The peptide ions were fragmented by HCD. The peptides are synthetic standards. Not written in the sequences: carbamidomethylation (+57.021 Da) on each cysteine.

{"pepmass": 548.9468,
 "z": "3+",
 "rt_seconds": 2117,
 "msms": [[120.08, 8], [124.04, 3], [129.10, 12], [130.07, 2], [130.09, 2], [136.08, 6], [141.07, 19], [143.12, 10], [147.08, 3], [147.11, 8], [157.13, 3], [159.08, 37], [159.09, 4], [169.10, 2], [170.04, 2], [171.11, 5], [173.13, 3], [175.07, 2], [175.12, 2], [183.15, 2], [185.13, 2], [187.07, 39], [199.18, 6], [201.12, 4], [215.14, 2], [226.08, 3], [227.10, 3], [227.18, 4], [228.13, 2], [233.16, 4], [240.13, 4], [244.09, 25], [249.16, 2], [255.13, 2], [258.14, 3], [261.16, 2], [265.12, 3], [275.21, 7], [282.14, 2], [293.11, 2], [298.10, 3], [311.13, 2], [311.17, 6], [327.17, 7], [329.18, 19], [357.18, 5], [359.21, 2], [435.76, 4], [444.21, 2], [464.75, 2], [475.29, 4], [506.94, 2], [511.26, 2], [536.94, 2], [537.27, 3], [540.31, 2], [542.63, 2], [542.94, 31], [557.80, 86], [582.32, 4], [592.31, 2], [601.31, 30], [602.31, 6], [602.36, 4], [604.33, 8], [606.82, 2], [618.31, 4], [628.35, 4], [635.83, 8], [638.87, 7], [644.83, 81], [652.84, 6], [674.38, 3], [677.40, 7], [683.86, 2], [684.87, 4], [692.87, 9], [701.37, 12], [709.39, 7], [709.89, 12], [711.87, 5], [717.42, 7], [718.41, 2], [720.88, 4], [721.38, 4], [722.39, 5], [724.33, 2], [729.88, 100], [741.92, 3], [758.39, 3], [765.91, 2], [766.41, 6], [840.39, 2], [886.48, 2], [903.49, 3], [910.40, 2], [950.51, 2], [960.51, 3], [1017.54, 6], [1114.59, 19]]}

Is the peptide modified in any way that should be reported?
No, none to report.

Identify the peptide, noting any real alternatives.
GEGLSSPGGWLEAEKK
ID confidence: 0.99
Alternatives: none

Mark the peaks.
147.11 -> y1; 275.21 -> y2; 475.29 -> y4; 604.33 -> y5; 717.42 -> y6; 359.21 -> y6^2+; 903.49 -> y7; 960.51 -> y8; 1017.54 -> y9; 1114.59 -> y10; 557.80 -> y10^2+; 601.31 -> y11^2+; 644.83 -> y12^2+; 701.37 -> y13^2+; 729.88 -> y14^2+; 187.07 -> b2; 244.09 -> b3; 357.18 -> b4; 444.21 -> b5; 129.10 -> y1-H2O; 130.09 -> y1-NH3; 886.48 -> y7-NH3; 592.31 -> y11-H2O^2+; 635.83 -> y12-H2O^2+; 720.88 -> y14-H2O^2+; 721.38 -> y14-NH3^2+; 226.08 -> b3-H2O; 724.33 -> b9-H2O; 910.40 -> b10-H2O; 159.08 -> a2; 329.18 -> a4; 542.94 -> prec-H2O^3+; 143.12 -> internal GL-CO; 147.08 -> internal SS-CO; 171.11 -> internal GL; 173.13 -> internal LS-CO; 175.07 -> internal SS; 201.12 -> internal LS; 240.13 -> internal EK-H2O; 258.14 -> internal EK; 511.26 -> internal PGGWL; 159.09 -> imm(W)

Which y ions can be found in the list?
y1, y2, y4, y5, y6, y7, y8, y9, y10, y11, y12, y13 and y14.

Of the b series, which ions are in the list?
b2, b3, b4 and b5.